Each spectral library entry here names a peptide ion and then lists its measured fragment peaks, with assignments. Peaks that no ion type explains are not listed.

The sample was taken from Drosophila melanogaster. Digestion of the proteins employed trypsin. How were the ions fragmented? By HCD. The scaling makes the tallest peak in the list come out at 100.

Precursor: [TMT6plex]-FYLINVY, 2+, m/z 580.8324
136.076 / 20.3 "immonium Y"
182.081 / 8.6 "y1+"
186.124 / 12.1 "int NV-CO"
214.119 / 3.4 "int NV"
228.135 / 2.2 "int IN"
230.170 / 33.2 "cleaved tag"
281.150 / 1.7 "y2+"
349.243 / 18.5 "a1+"
377.238 / 56.5 "b1+"
512.307 / 25.4 "a2+"
540.302 / 100.0 "b2+"
625.391 / 17.8 "a3+"
653.386 / 54.5 "b3+"
738.475 / 3.5 "a4+"
766.470 / 9.4 "b4+"
880.512 / 4.4 "b5+"
Assignment confidence: secure

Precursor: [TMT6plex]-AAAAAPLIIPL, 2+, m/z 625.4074
211.144 / 6.5 "y2-H2O+"
229.155 / 65.9 "y2+"
230.170 / 32.1 "cleaved tag"
301.207 / 19.0 "b1+"
344.249 / 5.8 "a2+"
372.244 / 17.0 "b2+"
415.286 / 6.1 "a3+"
443.281 / 38.5 "b3+"
486.325 / 8.5 "a4+"
514.319 / 64.9 "b4+"
557.361 / 10.3 "a5+"
585.356 / 100.0 "b5+"
682.410 / 13.0 "b6+"
767.498 / 10.4 "a7+"
795.493 / 18.4 "b7+"
Assignment confidence: secure

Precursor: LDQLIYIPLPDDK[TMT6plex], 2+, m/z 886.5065
101.071 / 35.8 "immonium Q"
136.076 / 38.5 "immonium Y"
183.149 / 17.0 "int IP-CO"
199.181 / 19.7 "int LI-CO"
201.123 / 13.4 "a2+"
211.144 / 12.0 "int IP"
214.155 / 12.5 "int QL-CO"
227.175 / 18.5 "int LI"
229.118 / 27.7 "b2+"
230.170 / 66.6 "cleaved tag"
242.150 / 9.7 "int QL"
244.093 / 50.9 "int DQ"
249.160 / 31.9 "int IY-CO"
277.155 / 28.4 "int IY"
328.114 / 5.6 "int PDD"
329.182 / 7.0 "a3+"
339.167 / 4.4 "b3-H2O+"
340.150 / 7.8 "b3-NH3+"
355.234 / 6.6 "int QLI"
357.177 / 100.0 "b3+"
376.276 / 75.6 "y1+"
390.239 / 6.4 "int LIY"
442.266 / 9.4 "a4+"
470.261 / 21.6 "b4+"
491.303 / 43.6 "y2+"
583.344 / 3.4 "b5+"
606.330 / 7.6 "y3+"
703.382 / 75.1 "y4+"
816.466 / 10.2 "y5+"
913.518 / 25.0 "y6+"
Assignment confidence: secure

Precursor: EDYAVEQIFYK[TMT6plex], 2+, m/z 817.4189
120.081 / 20.3 "immonium F"
136.076 / 100.0 "immonium Y"
143.118 / 6.7 "int AV-CO"
171.113 / 6.9 "int AV"
201.124 / 6.8 "int VE-CO"
207.113 / 6.2 "int YA-CO"
217.082 / 6.3 "a2+"
227.067 / 12.4 "b2-H2O+"
229.119 / 12.1 "int VE"
230.171 / 59.8 "cleaved tag"
235.108 / 10.7 "int YA"
240.099 / 9.6 "int EQ-H2O"
245.077 / 46.1 "b2+"
251.103 / 6.1 "int DY-CO"
258.109 / 12.6 "int EQ"
279.098 / 8.9 "int DY"
350.136 / 8.9 "int DYA"
357.178 / 7.0 "int VEQ"
376.277 / 43.4 "y1+"
390.130 / 28.0 "b3-H2O+"
408.141 / 28.0 "b3+"
461.168 / 8.7 "b4-H2O+"
479.179 / 12.9 "b4+"
539.341 / 42.1 "y2+"
578.247 / 3.5 "b5+"
686.410 / 68.1 "y3+"
799.494 / 24.4 "y4+"
910.524 / 7.0 "y5-NH3+"
927.553 / 10.7 "y5+"
1038.584 / 4.2 "y6-H2O+"
1056.596 / 18.1 "y6+"
1155.665 / 5.1 "y7+"
Assignment confidence: secure

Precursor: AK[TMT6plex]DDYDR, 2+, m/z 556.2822
112.087 / 10.5 "immonium R-NH3"
136.076 / 45.7 "immonium Y"
157.109 / 2.5 "y1-H2O+"
158.093 / 20.6 "y1-NH3+"
175.119 / 100.0 "y1+"
230.170 / 22.9 "cleaved tag"
231.061 / 3.8 "int DD"
251.103 / 11.0 "int DY-CO"
273.119 / 14.7 "y2-NH3+"
279.098 / 9.5 "int DY"
290.146 / 5.9 "y2+"
394.125 / 2.2 "int DDY"
401.307 / 2.0 "a2+"
412.275 / 2.9 "b2-NH3+"
429.302 / 13.9 "b2+"
436.183 / 5.7 "y3-NH3+"
453.209 / 45.5 "y3+"
473.291 / 2.4 "int K[TMT6plex]D"
544.329 / 18.3 "b3+"
568.236 / 21.0 "y4+"
588.320 / 4.5 "int K[TMT6plex]DD"
659.357 / 29.8 "b4+"
666.236 / 3.3 "y5-NH3+"
Assignment confidence: secure